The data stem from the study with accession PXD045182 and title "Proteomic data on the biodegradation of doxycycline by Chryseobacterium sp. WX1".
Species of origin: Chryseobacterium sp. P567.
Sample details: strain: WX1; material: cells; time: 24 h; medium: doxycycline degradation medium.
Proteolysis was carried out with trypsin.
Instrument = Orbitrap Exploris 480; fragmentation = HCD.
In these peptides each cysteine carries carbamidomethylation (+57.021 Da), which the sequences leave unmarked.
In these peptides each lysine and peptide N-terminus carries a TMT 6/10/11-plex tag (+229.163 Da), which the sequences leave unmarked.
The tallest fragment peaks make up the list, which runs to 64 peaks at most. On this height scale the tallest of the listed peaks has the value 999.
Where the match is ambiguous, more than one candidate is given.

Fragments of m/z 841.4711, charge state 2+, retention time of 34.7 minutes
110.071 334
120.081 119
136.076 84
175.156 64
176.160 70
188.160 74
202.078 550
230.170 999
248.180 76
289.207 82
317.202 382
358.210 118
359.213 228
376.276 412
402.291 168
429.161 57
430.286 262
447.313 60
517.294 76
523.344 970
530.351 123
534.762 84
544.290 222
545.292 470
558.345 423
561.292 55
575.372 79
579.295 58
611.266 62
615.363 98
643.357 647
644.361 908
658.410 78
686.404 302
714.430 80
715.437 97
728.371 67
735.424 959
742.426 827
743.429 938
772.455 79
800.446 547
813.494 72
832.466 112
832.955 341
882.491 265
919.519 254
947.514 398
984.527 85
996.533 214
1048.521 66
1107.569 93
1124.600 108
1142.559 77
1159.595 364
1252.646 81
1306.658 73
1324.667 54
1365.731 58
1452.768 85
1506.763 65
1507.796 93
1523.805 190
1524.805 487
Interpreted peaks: 120.08 imm(F), 230.17 whole tag, 289.21 a1, 317.20 b1, 376.28 y1, 402.29 a2, 430.29 b2, 523.34 y2, 530.35 a3, 558.35 b3, 658.41 a4, 686.40 b4, 735.42 y4, 772.46 a5, 800.45 b5, 832.47 precursor-H2O^2, 832.96 precursor-NH3^2, 882.49 y5, 919.52 a6, 947.51 b6, 996.53 y6, 1107.57 y7-NH3, 1124.60 y7, 1142.56 b8-NH3, 1159.60 b8, 1252.65 y8, 1306.66 b9, 1365.73 y9
Interpretation: SLQQNFPDFK
Confidence: 99%
Alternative assignments: none
Formula: C72[13C]8H122N16[15N]2O21; Mass error: +2.1 ppm; Backbone bonds with an ion: 8 of 9; Stretches of unproven order: P7-D8